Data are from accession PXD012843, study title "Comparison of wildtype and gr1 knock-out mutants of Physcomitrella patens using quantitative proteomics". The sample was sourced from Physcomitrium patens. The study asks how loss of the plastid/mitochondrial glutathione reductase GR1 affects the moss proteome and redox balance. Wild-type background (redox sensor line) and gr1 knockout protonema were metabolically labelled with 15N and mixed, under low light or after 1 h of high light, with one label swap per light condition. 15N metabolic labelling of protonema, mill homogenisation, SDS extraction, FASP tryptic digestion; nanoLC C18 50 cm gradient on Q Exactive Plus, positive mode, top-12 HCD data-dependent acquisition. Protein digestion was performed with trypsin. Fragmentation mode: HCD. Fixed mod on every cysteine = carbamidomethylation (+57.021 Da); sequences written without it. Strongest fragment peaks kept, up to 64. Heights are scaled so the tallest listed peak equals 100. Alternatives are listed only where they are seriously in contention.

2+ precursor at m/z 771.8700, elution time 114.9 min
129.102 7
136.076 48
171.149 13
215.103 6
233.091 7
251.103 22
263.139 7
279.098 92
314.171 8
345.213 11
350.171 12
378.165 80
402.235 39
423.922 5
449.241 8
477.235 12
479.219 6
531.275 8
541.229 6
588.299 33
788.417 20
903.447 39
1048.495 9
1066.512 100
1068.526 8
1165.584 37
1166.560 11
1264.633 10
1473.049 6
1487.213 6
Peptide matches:
1. YDVVYDTVGEGPTK	99%
Mods: none
Theoretical neutral mass: 1541.7250 Da
Matched intensity: 90%
Bond coverage: 9 of 13
Protein match: Enoyl reductase (ER) domain-containing protein (LOC112279286, A0A7I4DHT4)
Protein's organism: Physcomitrium patens
Measured neutral mass: 1541.725 Da
Order not shown by the fragments: Y1-D2, T7-V8, P12-K14
Assigned peaks:
1066.51	y10+
279.10	b2+
378.17	b3+
136.08	imm Y
903.45	y9+
402.24	y4+
1165.58	y11+
588.30	y6+
251.10	a2+
788.42	y8+
350.17	a3+
477.24	b4+
345.21	y3+
1264.63	y12+
1048.50	y10-H2O+
531.28	y5+
449.24	a4+
314.17	DVV internal
263.14	VY internal
129.10	y1-H2O+
215.10	DV internal